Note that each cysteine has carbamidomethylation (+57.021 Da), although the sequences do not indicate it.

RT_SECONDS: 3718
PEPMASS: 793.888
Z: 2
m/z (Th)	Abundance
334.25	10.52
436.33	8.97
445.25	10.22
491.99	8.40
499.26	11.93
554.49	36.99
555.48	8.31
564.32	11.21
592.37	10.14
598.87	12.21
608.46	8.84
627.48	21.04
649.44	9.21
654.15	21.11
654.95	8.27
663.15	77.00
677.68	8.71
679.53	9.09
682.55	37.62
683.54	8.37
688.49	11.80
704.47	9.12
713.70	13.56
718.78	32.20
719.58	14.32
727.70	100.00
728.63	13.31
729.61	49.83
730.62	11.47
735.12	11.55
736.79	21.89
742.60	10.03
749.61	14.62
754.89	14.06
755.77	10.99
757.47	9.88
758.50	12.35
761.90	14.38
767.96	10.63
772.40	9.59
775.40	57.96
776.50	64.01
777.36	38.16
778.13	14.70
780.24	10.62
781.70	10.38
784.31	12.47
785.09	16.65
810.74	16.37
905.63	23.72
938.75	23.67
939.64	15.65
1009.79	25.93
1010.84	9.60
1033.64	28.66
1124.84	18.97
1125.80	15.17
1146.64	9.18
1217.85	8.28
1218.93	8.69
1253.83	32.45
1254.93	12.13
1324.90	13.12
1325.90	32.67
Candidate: KIQALQQQADEAED [very strong, 99%]
Calculated monoisotopic mass: 1585.7584 Da; Matched intensity: 45%; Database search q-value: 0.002; Protein match: Tropomyosin alpha-4 chain (TPM4, P67936); Specificity: one end was not made by the enzyme; Order not shown by the fragments: K1-Q3
Labelled peaks: y3 334.25, y4-18 445.25, b5 554.49, b5 iso1 555.48, y6 649.44, b12^2 663.15, b6 682.55, b6 iso1 683.54, b13^2 727.70, precursor-18^2 785.09, b7 810.74, y8 905.63, b8 938.75, b8 iso1 939.64, b9 1009.79, b9 iso1 1010.84, y9 1033.64, b10 1124.84, b10 iso1 1125.80, y10 1146.64, y11 1217.85, b11 1253.83, b11 iso1 1254.93, b12 1324.90

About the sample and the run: The material is from Homo sapiens. Recorded for this sample: material: carotid atherosclerotic plaque tissue; clinical group: carotid atherosclerosis; method: SDS-PAGE in-gel tryptic digest, label-free LC-MS/MS; fraction: gel band 16. Cleaved with trypsin. Tandem mass spectra were obtained by CID. Fragments were measured at unit resolution, so match them within 0.5 m/z.